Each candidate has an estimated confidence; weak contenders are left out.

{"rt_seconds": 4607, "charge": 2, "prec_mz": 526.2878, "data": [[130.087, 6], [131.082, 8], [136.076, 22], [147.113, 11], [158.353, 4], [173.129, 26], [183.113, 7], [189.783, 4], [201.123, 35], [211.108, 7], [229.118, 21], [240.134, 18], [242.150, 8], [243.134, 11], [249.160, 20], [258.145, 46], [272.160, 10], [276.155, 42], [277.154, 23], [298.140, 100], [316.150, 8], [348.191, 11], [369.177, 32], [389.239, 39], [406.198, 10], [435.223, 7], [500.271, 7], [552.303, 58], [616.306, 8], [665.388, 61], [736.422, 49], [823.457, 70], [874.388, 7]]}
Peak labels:
y1-NH3 130.09
immonium Y 136.08
y1 147.11
a2 201.12
b2-H2O 211.11
b2 229.12
int(LE) 243.13
int(IY-CO) 249.16
y2-H2O 258.15
int(LSA) 272.16
y2 276.16
int(IY) 277.15
b3-H2O 298.14
b3 316.15
int(AIY) 348.19
b4-H2O 369.18
y3 389.24
int(YLE) 406.20
int(SAIY) 435.22
b5 500.27
y4 552.30
y5 665.39
y6 736.42
y7 823.46
Likeliest peptide: (fo)-SLSAIYLEK [85%]
Elemental formula: C48H78N10O16
Calculated mass: 1050.5597 Da
Matched intensity: 89%
Bonds covered: 7 of 8
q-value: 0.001
Taxon: Mus musculus
Observed mass: 1050.561 Da
Order taken from the database: S1-L2

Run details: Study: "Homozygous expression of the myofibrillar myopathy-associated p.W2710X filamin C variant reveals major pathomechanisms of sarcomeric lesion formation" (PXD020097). Source organism: Mus musculus. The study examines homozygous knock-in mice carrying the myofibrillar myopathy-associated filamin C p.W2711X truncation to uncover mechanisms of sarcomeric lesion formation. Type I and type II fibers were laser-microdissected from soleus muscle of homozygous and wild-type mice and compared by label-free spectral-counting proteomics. Recorded for this sample: material: soleus muscle fiber sarcoplasm, laser-microdissected; extract: tryptic digest. Proteolysis: trypsin. Tandem mass spectra were obtained on Q Exactive.